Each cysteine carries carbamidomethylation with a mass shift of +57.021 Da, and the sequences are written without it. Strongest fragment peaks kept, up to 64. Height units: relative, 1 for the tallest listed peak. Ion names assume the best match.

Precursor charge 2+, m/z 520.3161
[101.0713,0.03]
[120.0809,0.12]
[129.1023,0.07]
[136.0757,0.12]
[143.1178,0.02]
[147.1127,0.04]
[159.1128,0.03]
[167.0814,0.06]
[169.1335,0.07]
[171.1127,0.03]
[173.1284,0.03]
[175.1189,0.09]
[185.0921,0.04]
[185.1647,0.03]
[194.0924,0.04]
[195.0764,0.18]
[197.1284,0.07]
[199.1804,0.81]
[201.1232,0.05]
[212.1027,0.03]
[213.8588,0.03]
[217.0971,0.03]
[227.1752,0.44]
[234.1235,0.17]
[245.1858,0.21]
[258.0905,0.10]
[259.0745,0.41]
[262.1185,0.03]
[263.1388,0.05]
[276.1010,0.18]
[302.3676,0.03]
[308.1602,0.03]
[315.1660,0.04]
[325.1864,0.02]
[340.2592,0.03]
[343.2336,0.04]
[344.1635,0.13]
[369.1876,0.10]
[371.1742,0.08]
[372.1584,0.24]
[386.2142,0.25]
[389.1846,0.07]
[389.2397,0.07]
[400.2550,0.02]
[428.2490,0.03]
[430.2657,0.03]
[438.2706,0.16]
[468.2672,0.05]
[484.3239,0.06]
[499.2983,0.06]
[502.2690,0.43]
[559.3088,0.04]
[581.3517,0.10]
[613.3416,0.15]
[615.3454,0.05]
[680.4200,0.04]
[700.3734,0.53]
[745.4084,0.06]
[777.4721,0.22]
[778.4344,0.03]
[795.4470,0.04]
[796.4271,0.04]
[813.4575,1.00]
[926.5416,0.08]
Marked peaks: 175.1189 [y1]; 386.2142 [y3]; 499.2983 [y4]; 613.3416 [y5]; 700.3734 [y6]; 813.4575 [y7]; 926.5416 [y8]; 227.1752 [b2]; 340.2592 [b3]; 369.1876 [y3-NH3]; 795.4470 [y7-H2O]; 796.4271 [y7-NH3]; 199.1804 [a2]; 173.1284 [internal IS-CO]; 201.1232 [internal IS]; 212.1027 [internal PN]; 315.1660 [internal ISN]; 325.1864 [internal NIP]; 428.2490 [internal IISN]
Suggested sequence: IIISNIPNR (99%)
Matched intensity: 48%; Bond coverage: 7 of 8; Order not fixed by the main ion series: P7-N8

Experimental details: The sample was obtained from Legionella pneumophila. Digestion was done with trypsin. How were the spectra acquired? On Q Exactive, using HCD.